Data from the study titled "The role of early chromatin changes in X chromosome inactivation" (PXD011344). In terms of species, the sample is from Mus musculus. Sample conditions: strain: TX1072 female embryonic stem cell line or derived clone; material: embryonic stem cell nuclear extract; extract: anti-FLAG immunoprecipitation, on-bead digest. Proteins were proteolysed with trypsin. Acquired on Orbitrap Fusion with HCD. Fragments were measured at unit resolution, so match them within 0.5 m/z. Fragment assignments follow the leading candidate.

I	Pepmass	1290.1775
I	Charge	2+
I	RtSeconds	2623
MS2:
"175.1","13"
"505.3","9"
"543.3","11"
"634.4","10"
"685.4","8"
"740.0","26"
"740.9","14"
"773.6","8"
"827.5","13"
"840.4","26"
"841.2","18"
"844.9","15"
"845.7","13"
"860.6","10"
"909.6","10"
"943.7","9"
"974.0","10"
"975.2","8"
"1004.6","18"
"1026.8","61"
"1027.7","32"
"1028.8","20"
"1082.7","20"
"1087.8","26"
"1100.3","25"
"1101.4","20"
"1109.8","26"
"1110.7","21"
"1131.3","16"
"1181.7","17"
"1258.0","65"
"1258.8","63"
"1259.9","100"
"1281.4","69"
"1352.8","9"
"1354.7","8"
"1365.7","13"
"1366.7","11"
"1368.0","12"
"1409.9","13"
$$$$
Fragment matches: 505.3 = y5, 634.4 = y6, 1004.6 = y9, 543.3 = b5, 827.5 = b8, 1082.7 = b11, 909.6 = b18++, 1087.8 = b21++, 1181.7 = b23++, 1409.9 = y13-NH3, 685.4 = a7, 1131.3 = b22++ or y22-H2O++, 1281.4 = p-H2O++
Interpretation: RGSLELGNPSAAHLGDELKEVSTAK, probability 0.90
Error: +2.1 ppm; Intensity explained: 27%; Protein match: Supervillin (Svil, Q8K4L3); Residues: 958-982; Residues whose order the peaks leave open: R1-E5, L6-N8, P9-A11, A12-D16, E17-L18, S22-T23, A24-K25